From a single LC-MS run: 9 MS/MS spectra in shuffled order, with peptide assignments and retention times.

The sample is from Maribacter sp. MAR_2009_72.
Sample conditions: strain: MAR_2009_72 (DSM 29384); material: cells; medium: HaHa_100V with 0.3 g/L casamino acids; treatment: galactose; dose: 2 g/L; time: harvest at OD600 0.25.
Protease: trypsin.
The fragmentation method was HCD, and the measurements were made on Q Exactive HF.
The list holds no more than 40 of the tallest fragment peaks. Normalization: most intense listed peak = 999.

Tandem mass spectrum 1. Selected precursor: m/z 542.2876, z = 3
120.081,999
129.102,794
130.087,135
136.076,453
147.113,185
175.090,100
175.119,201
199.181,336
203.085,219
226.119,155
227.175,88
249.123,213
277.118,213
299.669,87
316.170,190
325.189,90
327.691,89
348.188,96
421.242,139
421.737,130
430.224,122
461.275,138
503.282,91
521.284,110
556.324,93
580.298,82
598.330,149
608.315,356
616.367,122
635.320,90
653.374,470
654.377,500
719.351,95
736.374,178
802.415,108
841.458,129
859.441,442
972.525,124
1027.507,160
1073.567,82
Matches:
1. KFEFTIGGFHLNSK | 99%
Interpreted peaks:
120.08 immonium F
129.10 y(1)-H2O
859.44 y(8)
147.11 y(1)
598.33 y(5)
461.28 y(4)
130.09 y(1)-NH3
972.53 y(9)
430.22 y(8)^2
802.42 y(7)
348.19 y(3)
635.32 b(5)-H2O
299.67 y(5)^2
1073.57 y(10)
RT: 59.7 min

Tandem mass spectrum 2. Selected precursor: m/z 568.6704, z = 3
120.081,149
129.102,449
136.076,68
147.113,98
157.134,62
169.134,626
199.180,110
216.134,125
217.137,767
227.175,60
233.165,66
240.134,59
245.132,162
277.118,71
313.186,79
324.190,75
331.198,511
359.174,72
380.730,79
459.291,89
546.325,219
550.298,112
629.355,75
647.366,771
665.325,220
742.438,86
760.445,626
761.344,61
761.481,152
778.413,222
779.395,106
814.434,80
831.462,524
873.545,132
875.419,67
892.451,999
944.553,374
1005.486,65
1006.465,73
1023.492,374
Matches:
1. KEFELLALLTSKPSK | 99%
Interpreted peaks:
647.37 y(6)
760.45 y(7)
831.46 b(7)
331.20 y(3)
129.10 y(1)-H2O
944.55 b(8)
546.33 y(5)
120.08 immonium F
873.55 y(8)
216.13 y(2)-H2O
199.18 int. LL-CO
147.11 y(1)
459.29 y(4)
742.44 y(7)-H2O
814.43 b(7)-NH3
313.19 y(3)-H2O
380.73 y(7)^2
629.36 y(6)-H2O
324.19 y(6)^2
277.12 int. EF
227.18 int. LL
240.13 b(2)-H2O
Likely interfering peptide: IMNLDRFDI (2+), giving b(2) 245.13, b(3) 359.17, y(4) 550.30, y(5) 665.33, y(6) 778.41, y(7) 892.45, b(8) 1005.49, y(8) 1023.49
RT: 64.1 min

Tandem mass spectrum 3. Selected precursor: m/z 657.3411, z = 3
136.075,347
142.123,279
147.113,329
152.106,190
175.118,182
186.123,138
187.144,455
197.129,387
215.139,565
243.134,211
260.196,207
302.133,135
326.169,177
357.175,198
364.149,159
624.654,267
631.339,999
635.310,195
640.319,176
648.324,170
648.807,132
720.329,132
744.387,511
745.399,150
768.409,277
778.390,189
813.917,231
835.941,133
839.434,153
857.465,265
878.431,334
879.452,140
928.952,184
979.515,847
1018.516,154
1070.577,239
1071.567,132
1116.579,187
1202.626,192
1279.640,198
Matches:
1. LTEAYIYHPNHEEILK | 99%
Interpreted peaks:
979.52 y(8)
215.14 b(2)
187.14 y(3)^2
197.13 b(2)-H2O
136.08 immonium Y
878.43 y(14)^2
147.11 y(1)
813.92 y(13)^2
243.13 int. EI
260.20 y(2)
1279.64 y(10)
778.39 y(12)^2
1116.58 y(9)
928.95 y(15)^2
326.17 b(3)-H2O
640.32 y(10)^2
364.15 int. EAY
302.13 int. TEA
720.33 int. PNHEEI
RT: 39.3 min

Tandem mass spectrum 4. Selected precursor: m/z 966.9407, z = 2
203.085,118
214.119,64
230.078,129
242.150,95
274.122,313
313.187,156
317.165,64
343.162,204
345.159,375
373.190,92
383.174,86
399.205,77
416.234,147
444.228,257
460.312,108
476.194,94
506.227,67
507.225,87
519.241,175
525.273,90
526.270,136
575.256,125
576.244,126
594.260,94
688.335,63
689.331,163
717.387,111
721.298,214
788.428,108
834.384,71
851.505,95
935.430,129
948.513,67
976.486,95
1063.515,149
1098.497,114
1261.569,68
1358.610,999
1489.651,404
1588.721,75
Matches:
1. MAAAVMPYYTISDGEGEK | 99%
Interpreted peaks:
1358.61 y(12)
1489.65 y(13)
345.16 b(4)
274.12 b(3)
444.23 b(5)
721.30 y(7)
519.24 y(5)
313.19 int. AAAV
416.23 a(5)
935.43 y(9)
203.09 b(2)
1098.50 y(10)
242.15 int. AAV
373.19 int. AAVM
399.21 int. AVMP
1588.72 y(14)
834.38 y(8)
1261.57 y(11)
214.12 int. AAA
317.17 a(4)
RT: 56.2 min

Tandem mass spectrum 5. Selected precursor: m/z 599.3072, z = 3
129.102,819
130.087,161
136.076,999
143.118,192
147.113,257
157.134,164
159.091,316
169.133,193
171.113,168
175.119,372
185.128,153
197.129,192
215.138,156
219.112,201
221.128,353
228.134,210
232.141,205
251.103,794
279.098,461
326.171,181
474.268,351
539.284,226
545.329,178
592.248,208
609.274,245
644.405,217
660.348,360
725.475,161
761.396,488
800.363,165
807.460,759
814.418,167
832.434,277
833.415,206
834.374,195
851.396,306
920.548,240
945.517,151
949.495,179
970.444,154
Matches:
1. QHSANALELATWLEGR | 99%
Interpreted peaks:
761.40 y(6)
175.12 y(1)
660.35 y(5)
474.27 y(4)
159.09 immonium W
851.40 b(8)
832.43 y(7)
609.27 b(6)
592.25 b(6)-NH3
232.14 y(2)
834.37 b(8)-NH3
814.42 y(7)-H2O
945.52 y(8)
RT: 64.4 min

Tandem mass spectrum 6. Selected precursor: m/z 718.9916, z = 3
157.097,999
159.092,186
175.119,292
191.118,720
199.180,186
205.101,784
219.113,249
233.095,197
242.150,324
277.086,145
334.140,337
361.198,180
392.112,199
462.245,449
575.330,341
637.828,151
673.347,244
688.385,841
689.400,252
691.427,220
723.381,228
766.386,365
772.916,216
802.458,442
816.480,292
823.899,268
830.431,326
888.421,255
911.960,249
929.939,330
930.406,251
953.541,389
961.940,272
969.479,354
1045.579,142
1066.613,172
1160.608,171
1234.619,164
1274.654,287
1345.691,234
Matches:
1. TMM[Oxidation]EDWANDDKNLLTWR | 99%
Interpreted peaks:
205.10 a(2)
462.25 y(3)
802.46 y(6)
766.39 y(12)^2
575.33 y(4)
929.94 y(15)-CH4SO^2
175.12 y(1)
1274.65 y(10)
961.94 y(15)^2
823.90 y(13)^2
888.42 y(14)^2
673.35 y(11)^2
1345.69 y(11)
392.11 int. M[Oxidation]ED
233.10 b(2)
159.09 immonium W
361.20 y(2)
1160.61 y(9)
637.83 y(10)^2
277.09 int. M[Oxidation]E
1045.58 y(8)
RT: 62.8 min

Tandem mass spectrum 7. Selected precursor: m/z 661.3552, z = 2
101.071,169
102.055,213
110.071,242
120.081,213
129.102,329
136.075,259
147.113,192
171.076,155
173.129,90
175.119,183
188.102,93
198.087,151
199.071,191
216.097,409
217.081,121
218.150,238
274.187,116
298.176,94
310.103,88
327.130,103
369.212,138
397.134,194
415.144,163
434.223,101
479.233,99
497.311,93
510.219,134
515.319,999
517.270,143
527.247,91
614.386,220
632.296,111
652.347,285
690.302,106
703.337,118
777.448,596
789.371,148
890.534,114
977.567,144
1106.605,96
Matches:
1. QSESIYVPSLAK | 99%
Interpreted peaks:
515.32 y(5)
777.45 y(7)
216.10 b(2)
129.10 y(1)-H2O
652.35 precursor-H2O^2
136.08 immonium Y
218.15 y(2)
614.39 y(6)
102.06 immonium E
147.11 y(1)
199.07 b(2)-NH3
101.07 a(1)
415.14 b(4)-NH3
198.09 b(2)-H2O
789.37 b(7)-H2O
977.57 y(9)
369.21 int. PSLA
217.08 int. SE
890.53 y(8)
690.30 b(6)-H2O
327.13 b(3)-H2O
1106.61 y(10)
298.18 int. PSL
497.31 y(5)-H2O
188.10 a(2)
527.25 b(5)-H2O
RT: 46.3 min

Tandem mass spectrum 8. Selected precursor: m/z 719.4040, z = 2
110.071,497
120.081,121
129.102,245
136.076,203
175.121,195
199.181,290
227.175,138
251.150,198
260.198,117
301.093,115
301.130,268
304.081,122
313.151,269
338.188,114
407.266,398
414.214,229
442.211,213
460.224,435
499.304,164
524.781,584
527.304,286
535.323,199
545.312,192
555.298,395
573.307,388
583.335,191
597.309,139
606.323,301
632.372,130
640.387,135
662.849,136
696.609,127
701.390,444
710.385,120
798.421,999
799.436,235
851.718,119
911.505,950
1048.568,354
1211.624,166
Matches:
1. ILYHLSQGIHTR | 99%
Interpreted peaks:
798.42 y(7)
911.51 y(8)
524.78 y(9)^2
110.07 immonium H
573.31 b(10)-NH3^2
1048.57 y(9)
606.32 y(10)^2
199.18 a(2)
527.30 b(4)
301.13 int. YH
414.21 int. LYH
136.08 immonium Y
251.15 int. HL
175.12 y(1)
583.34 y(5)
1211.62 y(10)
499.30 a(4)
597.31 y(10)-H2O^2
227.18 b(2)
662.85 y(11)^2
640.39 b(5)
710.39 precursor-H2O^2
RT: 28.2 min

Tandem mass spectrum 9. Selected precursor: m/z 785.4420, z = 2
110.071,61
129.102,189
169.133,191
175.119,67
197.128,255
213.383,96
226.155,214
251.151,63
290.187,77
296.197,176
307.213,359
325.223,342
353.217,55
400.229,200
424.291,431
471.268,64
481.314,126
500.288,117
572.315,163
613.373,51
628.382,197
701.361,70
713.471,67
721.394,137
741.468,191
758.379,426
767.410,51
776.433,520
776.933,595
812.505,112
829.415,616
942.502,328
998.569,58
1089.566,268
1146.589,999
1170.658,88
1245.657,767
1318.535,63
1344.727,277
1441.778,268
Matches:
1. KPVVGFIAGETAPAGR | 99%
Interpreted peaks:
1146.59 y(12)
1245.66 y(13)
829.42 y(9)
776.93 precursor-NH3^2
776.43 precursor-H2O^2
424.29 b(4)
758.38 y(8)
307.21 b(3)-H2O
325.22 b(3)
942.50 y(10)
1344.73 y(14)
1089.57 y(11)
1441.78 y(15)
197.13 int. PV
226.16 b(2)
400.23 y(4)
628.38 b(6)
741.47 b(7)
169.13 int. PV-CO
296.20 int. PVV
572.32 y(6)
721.39 y(15)^2
481.31 b(5)
500.29 int. PVVGF
812.51 b(8)
1170.66 b(12)
701.36 y(7)
175.12 y(1)
713.47 a(7)
471.27 y(5)
998.57 b(10)
353.22 int. PVVG
613.37 int. PVVGFI
RT: 36.3 min